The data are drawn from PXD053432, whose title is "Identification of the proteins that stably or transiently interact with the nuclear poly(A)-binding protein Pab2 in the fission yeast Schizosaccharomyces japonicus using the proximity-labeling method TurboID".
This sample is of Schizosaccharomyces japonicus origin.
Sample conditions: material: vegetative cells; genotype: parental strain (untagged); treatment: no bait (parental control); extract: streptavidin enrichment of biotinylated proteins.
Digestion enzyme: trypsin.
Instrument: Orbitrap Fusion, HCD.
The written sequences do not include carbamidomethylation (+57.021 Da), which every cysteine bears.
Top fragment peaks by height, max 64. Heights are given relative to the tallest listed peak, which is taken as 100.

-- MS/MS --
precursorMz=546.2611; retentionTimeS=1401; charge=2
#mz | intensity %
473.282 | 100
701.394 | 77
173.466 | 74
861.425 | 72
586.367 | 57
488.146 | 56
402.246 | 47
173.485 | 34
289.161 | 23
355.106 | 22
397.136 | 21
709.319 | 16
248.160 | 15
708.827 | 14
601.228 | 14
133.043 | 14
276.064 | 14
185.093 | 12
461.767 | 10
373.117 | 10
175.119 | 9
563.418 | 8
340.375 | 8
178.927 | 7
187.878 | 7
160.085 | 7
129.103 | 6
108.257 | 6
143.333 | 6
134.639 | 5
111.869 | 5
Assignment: ETCDLAINR
Estimated confidence: 0.99
Next best: none
PTMs: only the fixed ones | Mass error: -0.1 ppm | Matched intensity: 63% | Measured neutral mass: 1090.508 Da
Marked peaks: 473.28 (y4) | 701.39 (y6) | 861.43 (y7) | 586.37 (y5) | 488.15 (b4-H2O) | 402.25 (y3) | 289.16 (y2) | 601.23 (b5-H2O) | 133.04 (imm C(cam)) | 276.06 (int CD) | 373.12 (b3-H2O) | 175.12 (y1)